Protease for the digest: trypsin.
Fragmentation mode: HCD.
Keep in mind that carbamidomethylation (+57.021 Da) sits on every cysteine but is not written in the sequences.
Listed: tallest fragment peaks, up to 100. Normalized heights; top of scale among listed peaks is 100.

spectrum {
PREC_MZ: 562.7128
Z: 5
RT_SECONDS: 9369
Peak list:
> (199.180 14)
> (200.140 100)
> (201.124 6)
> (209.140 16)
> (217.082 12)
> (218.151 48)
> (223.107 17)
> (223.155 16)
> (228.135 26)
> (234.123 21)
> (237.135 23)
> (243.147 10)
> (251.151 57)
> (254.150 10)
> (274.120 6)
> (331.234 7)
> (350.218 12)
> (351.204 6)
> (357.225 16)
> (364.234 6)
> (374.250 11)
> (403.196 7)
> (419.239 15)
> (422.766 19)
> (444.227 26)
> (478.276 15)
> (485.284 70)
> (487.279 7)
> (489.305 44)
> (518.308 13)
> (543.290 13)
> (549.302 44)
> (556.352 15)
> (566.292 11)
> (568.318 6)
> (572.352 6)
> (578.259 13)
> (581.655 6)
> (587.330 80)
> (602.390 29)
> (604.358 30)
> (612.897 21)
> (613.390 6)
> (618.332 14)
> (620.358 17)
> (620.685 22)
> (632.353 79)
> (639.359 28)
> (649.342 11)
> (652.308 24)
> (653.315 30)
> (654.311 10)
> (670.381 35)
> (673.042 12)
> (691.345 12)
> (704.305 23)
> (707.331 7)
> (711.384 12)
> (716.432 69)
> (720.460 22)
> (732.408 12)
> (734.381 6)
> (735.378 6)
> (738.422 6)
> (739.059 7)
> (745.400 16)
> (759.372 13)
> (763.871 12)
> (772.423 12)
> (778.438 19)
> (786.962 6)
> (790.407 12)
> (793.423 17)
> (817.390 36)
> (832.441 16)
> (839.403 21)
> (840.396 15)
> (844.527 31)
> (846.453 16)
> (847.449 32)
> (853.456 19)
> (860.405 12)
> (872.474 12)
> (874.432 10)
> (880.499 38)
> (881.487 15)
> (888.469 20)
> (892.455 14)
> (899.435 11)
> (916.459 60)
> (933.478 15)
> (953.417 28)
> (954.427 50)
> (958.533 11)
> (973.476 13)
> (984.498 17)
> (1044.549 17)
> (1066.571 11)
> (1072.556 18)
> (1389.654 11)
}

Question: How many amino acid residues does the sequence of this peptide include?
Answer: 26 amino acid residues.

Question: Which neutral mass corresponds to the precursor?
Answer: The value is 2808.528 Da, the product of (m/z − 1.00728) and 5.

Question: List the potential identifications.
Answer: NLLHVTDTGVGMTREELVKNLGTIAK
Estimated confidence: 99%

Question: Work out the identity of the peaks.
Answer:
mz,ion
218.151,y2 +AK
331.234,y3 +I
489.305,y5 +GT
602.390,y6 +L
716.432,y7 +N
844.527,y8 +K
422.766,y8^2
568.318,y15^3
880.499,y16^2 +G
587.330,y16^3
620.358,y17^3 +V
958.533,y18^2 +G
639.359,y18^3
673.042,y19^3 +T
1066.571,y20^2 +D
711.384,y20^3
228.135,b2 +NL
478.276,b4 +LH
793.423,b7 +VTD
888.469,b25^3
201.124,y2-17
933.478,b9-18
200.140,a2
350.218,int. LHV
364.234,int. LLH

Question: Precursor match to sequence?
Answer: Calculation gives m/z 562.7106, hence an error of +3.9 ppm.

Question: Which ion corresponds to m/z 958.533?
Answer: The peak at m/z 958.533 is y18^2: the last 18 residues (GVGMTREELVKNLGTIAK), charge 2+.

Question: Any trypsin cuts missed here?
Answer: 2 (after R14 and K19).

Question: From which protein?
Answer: Endoplasmin (HSP90B1, P14625), residues 143 to 168.